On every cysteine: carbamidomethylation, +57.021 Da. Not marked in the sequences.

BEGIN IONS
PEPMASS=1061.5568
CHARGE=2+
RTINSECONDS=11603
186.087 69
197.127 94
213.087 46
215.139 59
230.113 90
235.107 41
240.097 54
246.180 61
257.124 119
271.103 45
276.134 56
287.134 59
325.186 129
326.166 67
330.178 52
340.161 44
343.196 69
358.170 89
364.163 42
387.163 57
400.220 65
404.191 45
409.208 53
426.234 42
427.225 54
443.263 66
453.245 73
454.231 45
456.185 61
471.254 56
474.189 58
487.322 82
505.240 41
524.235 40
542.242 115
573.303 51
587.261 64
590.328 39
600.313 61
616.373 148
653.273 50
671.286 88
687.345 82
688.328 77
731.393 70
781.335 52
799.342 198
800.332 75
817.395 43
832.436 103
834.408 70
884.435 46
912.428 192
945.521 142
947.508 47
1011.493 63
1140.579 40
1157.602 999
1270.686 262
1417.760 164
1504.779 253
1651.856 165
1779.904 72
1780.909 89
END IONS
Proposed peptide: LTQGAFSFLPDLTDEQIVK [99%]
Calculated mass: 2121.0994 Da
Bonds covered: 14 of 18
Measured neutral mass: 2121.099 Da
Marked peaks:
246.180 y2
487.322 y4
616.373 y5
731.393 y6
832.436 y7
945.521 y8
1157.602 y10
1270.686 y11
1417.760 y12
1504.779 y13
1651.856 y14
1779.904 y16
215.139 b2
343.196 b3
400.220 b4
471.254 b5
1140.579 y10-NH3
197.127 b2-H2O
325.186 b3-H2O
326.166 b3-NH3
453.245 b5-H2O
454.231 b5-NH3
600.313 b6-H2O
687.345 b7-H2O
688.328 b7-NH3
834.408 b8-H2O
947.508 b9-H2O
443.263 a5
186.087 int. QG
213.087 int. PD
230.113 int. TQ
235.107 int. FS
257.124 int. QGA
276.134 int. GAF
287.134 int. TQG
358.170 int. TQGA
404.191 int. QGAF
542.242 int. PDLTD
671.286 int. PDLTDE
1780.909 y16+i

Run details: The sample: organism: marine phytoplankton community (marine metagenome); material: seawater particulate biomass on GFF filter; setting: coastal Antarctic surface ocean, shipboard incubation; treatment: iron. Protease for the digest: trypsin. The instrument was Orbitrap Fusion.